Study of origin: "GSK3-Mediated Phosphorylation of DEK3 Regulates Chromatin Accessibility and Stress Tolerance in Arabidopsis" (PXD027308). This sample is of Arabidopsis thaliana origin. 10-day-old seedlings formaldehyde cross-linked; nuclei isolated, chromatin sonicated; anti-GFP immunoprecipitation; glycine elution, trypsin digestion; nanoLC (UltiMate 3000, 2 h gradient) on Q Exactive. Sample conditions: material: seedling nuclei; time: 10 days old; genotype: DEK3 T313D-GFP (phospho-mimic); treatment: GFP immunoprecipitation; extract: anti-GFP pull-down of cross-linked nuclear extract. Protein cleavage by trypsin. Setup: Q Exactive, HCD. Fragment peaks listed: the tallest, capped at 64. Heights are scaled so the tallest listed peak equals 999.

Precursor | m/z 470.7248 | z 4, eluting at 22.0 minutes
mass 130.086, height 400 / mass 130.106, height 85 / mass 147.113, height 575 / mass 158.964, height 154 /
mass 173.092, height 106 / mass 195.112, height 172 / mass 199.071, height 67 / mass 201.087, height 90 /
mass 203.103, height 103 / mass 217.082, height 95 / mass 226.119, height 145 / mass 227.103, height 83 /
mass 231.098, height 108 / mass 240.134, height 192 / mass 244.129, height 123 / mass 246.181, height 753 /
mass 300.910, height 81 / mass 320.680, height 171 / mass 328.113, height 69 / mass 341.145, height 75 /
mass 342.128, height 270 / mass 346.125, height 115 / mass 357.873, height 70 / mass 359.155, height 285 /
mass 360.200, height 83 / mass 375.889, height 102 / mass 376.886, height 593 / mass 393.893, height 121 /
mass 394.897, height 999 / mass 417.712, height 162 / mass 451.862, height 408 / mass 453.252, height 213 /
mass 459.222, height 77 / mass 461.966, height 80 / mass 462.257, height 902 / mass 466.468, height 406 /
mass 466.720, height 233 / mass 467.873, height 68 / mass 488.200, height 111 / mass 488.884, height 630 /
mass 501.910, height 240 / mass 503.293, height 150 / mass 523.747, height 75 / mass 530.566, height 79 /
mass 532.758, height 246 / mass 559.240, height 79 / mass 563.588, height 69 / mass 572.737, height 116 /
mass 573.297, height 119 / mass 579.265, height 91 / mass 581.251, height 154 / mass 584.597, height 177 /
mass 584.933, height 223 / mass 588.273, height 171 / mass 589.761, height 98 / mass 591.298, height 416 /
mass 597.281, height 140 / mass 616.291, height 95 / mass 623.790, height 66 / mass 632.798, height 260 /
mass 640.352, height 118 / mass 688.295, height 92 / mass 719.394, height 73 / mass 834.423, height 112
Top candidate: KDDEKAETEDKESEVK - secure, 99%
Mods: none
Molecular formula: C76H126N20O35
Calculated monoisotopic mass: 1878.8694 Da
Bonds covered: 13 of 15
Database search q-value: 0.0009
Precursor neutral mass: 1878.870 Da
Order not shown by the fragments: T8-E9, S13-E14
Peak annotations: 147.113 = y1+, 246.181 = y2+, 462.257 = y4+, 591.298 = y5+, 719.394 = y6+, 360.200 = y6++, 834.423 = y7+, 417.712 = y7++, 532.758 = y9++, 597.281 = y10++, 632.798 = y11++, 584.597 = y15+++, 244.129 = b2+, 359.155 = b3+, 488.200 = b4+, 616.291 = b5+, 581.251 = b10++, 130.086 = y1-NH3+, 523.747 = y9-H2O++, 588.273 = y10-H2O++, 623.790 = y11-H2O++, 226.119 = b2-H2O+, 227.103 = b2-NH3+, 341.145 = b3-H2O+, 342.128 = b3-NH3+, 572.737 = b10-NH3++, 466.468 = precursor-NH3++++, 173.092 = int AE-CO, 199.071 = int ES-H2O, 201.087 = int AE, 203.103 = int ET-CO, 217.082 = int ES, 231.098 = int ET, 328.113 = int TED-H2O, 346.125 = int TED, 466.720 = precursor-NH3++++ 13C, 584.933 = y15+++ 13C